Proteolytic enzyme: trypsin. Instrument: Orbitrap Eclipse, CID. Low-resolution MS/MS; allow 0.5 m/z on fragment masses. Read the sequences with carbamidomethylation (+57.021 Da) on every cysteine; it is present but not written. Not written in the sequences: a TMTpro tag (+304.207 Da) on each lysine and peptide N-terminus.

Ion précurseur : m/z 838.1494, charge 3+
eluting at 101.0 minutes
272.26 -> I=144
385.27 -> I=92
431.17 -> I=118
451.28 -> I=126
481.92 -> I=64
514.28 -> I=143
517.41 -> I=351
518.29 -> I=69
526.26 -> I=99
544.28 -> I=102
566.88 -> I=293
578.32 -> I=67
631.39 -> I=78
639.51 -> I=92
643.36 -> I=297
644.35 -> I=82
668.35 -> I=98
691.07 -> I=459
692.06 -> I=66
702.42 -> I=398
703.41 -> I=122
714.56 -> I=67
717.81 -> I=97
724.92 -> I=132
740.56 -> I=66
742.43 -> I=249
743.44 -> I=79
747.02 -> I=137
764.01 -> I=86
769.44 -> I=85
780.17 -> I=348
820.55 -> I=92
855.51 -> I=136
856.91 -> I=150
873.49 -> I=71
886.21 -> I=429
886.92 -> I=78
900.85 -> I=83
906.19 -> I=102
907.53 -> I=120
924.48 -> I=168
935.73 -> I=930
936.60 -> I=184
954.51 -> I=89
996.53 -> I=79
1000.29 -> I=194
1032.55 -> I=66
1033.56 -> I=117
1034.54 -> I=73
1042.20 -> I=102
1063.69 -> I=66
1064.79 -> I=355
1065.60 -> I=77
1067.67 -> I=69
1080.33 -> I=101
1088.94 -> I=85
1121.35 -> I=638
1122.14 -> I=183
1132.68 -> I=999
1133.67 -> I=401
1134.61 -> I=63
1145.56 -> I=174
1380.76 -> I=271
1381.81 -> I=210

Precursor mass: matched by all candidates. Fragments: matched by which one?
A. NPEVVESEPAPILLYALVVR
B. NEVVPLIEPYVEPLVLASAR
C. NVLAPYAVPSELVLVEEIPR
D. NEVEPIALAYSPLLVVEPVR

NVLAPYAVPSELVLVEEIPR, option C. The b and y ion matches total 0 for A, 1 for B, 17 for C and 4 for D.

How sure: firm
Fragment assignments: 1132.68 -> b8, 935.73 -> b15²⁺, 1121.35 -> b18²⁺, 691.07 -> y12²⁺, 886.21 -> b14²⁺, 1133.67 -> b8 M+1, 702.42 -> b4, 1064.79 -> b17²⁺, 517.41 -> b7²⁺, 780.17 -> b12²⁺, 643.36 -> y5, 566.88 -> b8²⁺, 1380.76 -> y12, 742.43 -> y6, 1381.81 -> y12 M+1, 1000.29 -> b16²⁺, 272.26 -> y2, 514.28 -> y4, 855.51 -> y7, 703.41 -> b4 M+1, 1033.56 -> b7, 906.19 -> y16²⁺, 385.27 -> y3, 820.55 -> b13-H2O²⁺, 954.51 -> y8, 644.35 -> y5 M+1, 743.44 -> y6 M+1, 631.39 -> b3, 1034.54 -> b7 M+1, 1067.67 -> y9, 714.56 -> b11-H2O²⁺, 740.56 -> y13²⁺, 481.92 -> b6²⁺